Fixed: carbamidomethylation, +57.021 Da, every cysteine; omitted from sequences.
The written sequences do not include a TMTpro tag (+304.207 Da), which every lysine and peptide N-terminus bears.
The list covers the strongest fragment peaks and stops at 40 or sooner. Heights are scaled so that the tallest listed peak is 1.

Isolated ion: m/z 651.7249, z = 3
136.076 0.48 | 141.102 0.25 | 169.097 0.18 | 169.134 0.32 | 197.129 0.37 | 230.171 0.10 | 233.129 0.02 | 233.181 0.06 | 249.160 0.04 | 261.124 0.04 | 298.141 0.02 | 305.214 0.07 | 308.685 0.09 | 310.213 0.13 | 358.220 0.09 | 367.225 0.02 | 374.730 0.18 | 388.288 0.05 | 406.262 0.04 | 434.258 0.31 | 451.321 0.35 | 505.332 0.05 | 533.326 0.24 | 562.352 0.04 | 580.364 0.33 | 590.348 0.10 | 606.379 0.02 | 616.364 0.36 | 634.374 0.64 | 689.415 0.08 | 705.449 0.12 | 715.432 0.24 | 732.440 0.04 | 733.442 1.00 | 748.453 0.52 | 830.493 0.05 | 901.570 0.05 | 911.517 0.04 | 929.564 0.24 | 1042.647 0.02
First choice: EVTVPVLYPAEK
Assignment confidence: secure, 99%
Theoretical neutral mass: 1952.1480 Da | Explained intensity: 91% | Cleavages seen: 10 of 11 | Organism: Rattus norvegicus | Neutral mass: 1952.153 Da | Residues whose order the peaks leave open: P9-A10
Assignments:
m/z 136.076: imm(Y)
m/z 141.102: int PA-CO
m/z 169.097: int PA
m/z 169.134: int VP-CO
m/z 197.129: int VP
m/z 233.129: int YP-CO
m/z 261.124: int YP
m/z 298.141: int PAE
m/z 305.214: intact tag
m/z 310.213: int PVL
m/z 374.730: y4++
m/z 406.262: a1
m/z 434.258: b1
m/z 451.321: y1
m/z 505.332: a2
m/z 533.326: b2
m/z 562.352: y2-H2O
m/z 580.364: y2
m/z 606.379: a3
m/z 616.364: b3-H2O
m/z 634.374: b3
m/z 705.449: a4
m/z 715.432: b4-H2O
m/z 733.442: b4
m/z 748.453: y4
m/z 830.493: b5
m/z 901.570: a6
m/z 911.517: y5
m/z 929.564: b6
m/z 1042.647: b7

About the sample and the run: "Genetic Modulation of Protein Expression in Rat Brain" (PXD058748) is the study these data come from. Sample source (organism): Rattus norvegicus. Recorded for this sample: material: whole brain. The proteins were cleaved with trypsin. Which instrument and fragmentation? Orbitrap Fusion and HCD.